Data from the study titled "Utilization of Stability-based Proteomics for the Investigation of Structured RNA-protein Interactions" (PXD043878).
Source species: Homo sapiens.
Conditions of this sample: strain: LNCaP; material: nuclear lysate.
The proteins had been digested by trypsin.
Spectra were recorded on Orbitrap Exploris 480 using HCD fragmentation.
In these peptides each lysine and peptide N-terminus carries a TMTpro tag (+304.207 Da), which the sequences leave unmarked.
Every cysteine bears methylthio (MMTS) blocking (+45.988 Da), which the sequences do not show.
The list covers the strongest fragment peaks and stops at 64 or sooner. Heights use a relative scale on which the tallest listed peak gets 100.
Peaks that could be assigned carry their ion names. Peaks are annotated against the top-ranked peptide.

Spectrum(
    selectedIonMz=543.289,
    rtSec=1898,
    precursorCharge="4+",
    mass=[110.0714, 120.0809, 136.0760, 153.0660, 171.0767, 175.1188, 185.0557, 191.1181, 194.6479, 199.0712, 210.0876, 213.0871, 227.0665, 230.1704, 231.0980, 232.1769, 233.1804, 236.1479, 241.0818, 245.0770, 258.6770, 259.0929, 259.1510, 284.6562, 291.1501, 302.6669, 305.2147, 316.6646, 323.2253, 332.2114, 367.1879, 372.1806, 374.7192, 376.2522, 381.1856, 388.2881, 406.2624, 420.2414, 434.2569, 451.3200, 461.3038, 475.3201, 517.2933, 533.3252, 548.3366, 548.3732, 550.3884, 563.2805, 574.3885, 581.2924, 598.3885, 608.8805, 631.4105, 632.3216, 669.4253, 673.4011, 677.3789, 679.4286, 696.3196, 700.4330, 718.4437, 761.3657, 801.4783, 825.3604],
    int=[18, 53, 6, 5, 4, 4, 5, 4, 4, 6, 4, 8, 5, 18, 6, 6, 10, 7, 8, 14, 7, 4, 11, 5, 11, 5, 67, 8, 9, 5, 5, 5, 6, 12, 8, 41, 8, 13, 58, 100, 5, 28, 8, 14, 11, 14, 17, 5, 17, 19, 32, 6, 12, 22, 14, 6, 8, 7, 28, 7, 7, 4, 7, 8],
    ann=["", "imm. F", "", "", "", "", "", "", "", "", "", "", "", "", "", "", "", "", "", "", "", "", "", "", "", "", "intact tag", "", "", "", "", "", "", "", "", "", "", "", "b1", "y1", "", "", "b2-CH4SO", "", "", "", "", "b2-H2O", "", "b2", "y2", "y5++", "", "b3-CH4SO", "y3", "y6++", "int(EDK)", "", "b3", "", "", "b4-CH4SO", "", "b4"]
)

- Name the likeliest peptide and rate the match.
  EM(ox)DEEDKAFK
Probability correct: 0.99

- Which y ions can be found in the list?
  y1, y2, y3, y5 and y6.

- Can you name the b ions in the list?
  b1, b2, b3 and b4.

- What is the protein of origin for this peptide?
  Translation machinery-associated protein 7 (TMA7, Q9Y2S6), residues 21 to 30.